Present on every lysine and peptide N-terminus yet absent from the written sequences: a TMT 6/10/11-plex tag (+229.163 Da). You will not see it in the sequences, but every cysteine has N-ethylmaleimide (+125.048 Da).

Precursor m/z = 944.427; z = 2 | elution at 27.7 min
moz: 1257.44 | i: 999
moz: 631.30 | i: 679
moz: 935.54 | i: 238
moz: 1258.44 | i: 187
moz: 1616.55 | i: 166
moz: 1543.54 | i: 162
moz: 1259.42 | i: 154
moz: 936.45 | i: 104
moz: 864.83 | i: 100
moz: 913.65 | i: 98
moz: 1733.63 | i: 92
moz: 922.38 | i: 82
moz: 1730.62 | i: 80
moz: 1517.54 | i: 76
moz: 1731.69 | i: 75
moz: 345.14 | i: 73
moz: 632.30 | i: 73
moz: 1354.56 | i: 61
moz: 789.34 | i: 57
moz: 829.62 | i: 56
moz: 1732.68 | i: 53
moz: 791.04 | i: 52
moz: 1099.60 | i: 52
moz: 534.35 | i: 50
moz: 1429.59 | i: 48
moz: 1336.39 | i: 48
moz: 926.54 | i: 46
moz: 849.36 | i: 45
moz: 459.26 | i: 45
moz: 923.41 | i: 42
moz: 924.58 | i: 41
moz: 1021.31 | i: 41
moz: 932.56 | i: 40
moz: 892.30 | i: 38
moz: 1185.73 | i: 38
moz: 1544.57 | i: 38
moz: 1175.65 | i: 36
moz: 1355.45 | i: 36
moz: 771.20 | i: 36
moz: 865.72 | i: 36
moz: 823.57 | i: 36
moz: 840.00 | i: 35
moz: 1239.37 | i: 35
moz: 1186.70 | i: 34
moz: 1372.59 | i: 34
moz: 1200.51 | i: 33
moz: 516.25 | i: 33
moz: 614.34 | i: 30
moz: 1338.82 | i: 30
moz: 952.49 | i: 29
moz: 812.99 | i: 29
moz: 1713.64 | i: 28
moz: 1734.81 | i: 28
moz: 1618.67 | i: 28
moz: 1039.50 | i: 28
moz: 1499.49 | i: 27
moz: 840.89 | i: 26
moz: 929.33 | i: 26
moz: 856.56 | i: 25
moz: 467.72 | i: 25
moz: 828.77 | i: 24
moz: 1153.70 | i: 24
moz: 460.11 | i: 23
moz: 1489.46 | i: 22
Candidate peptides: {"DNGN[+0.9840]GTYSCSYVPR": "very high, 99%"}
Modified residues: deamidation on N4
Chemical formula: C77[13C]4H119N20[15N]O29S
Calculated monoisotopic mass: 1886.8308 Da
Bonds covered: 12 of 13
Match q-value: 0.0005
Ion assignments:
| m/z | ion |
|---|---|
| 534.35 | y4 |
| 849.36 | y6 |
| 936.45 | y7 |
| 1099.60 | y8 |
| 1200.51 | y9 |
| 1257.44 | y10 |
| 1372.59 | y11 |
| 1429.59 | y12 |
| 1543.54 | y13 |
| 345.14 | b1 |
| 459.26 | b2 |
| 631.30 | b4 |
| 789.34 | b6 |
| 952.49 | b7 |
| 1039.50 | b8 |
| 1517.54 | b11 |
| 1616.55 | b12 |
| 1713.64 | b13 |
| 614.34 | b4-NH3 |
| 1499.49 | b11-H2O |
| 935.54 | p-H2O++ |
| 632.30 | b4 13C |
| 1258.44 | y10 13C |
| 1544.57 | y13 13C |

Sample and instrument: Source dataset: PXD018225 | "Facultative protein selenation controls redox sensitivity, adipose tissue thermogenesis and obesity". The sample was prepared from Mus musculus. The sample was digested using trypsin. Peptides were fragmented with CID and the spectra were recorded on LTQ Orbitrap Velos. Expect fragment mass errors of up to 0.5 m/z.